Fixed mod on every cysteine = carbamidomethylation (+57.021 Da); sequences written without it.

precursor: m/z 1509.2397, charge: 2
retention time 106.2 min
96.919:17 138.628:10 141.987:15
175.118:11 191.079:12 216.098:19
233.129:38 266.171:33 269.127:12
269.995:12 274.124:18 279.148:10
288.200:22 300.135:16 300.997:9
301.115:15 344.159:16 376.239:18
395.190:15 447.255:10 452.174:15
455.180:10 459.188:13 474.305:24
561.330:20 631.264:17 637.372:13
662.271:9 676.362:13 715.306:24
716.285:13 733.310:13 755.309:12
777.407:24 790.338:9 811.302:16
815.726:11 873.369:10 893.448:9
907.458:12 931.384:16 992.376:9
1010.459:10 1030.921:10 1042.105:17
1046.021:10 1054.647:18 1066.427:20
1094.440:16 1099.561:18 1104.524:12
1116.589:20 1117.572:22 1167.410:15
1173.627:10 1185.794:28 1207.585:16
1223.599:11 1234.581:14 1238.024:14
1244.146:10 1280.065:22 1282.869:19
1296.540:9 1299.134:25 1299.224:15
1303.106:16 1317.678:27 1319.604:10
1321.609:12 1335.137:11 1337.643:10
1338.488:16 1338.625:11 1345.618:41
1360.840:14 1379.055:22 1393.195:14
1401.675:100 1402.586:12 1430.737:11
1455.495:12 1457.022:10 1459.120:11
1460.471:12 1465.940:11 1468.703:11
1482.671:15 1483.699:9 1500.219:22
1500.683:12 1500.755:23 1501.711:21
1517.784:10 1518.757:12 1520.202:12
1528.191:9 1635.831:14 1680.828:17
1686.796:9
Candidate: TNPYEGAGTGYLLYSLSNPLETDSVSLR
Posterior probability: 99%
Monoisotopic mass: 3016.4666 Da
Precursor mass error: -0.6 ppm
Explained intensity: 36%
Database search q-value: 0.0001
Protein's organism: Haloferax mediterranei
Precursor neutral mass: 3016.465 Da
Residues the ladder does not order: T1-N2, P3-G6, T9-L13, S17-N18, P19-E21, V25-S26
Matched peaks:
ion	m/z
y26^2+	1401.68
y12	1317.68
y4	474.31
y7	777.41
b7-H2O	715.31
precursor-NH3^2+	1500.76
y2	288.20
precursor-H2O^2+	1500.22
y5	561.33
y10	1116.59
b2	216.10
y10-NH3	1099.56
y15	1680.83
b11-NH3	1094.44
b10-NH3	931.38
b14-H2O	1482.67
y26-NH3^2+	1393.20
b4-NH3	459.19
b7	733.31
b7-NH3	716.29
y6	676.36
b14	1500.68
y1	175.12
y13	1430.74
b13	1337.64
b9-H2O	873.37
y14	1517.78
b13-H2O	1319.60
b8	790.34
b6	662.27
b14-NH3	1483.70

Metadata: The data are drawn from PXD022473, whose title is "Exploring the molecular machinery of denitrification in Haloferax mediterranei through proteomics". Sample organism: Haloferax mediterranei ATCC 33500. Protease used: trypsin. For these spectra the fragmentation method was CID.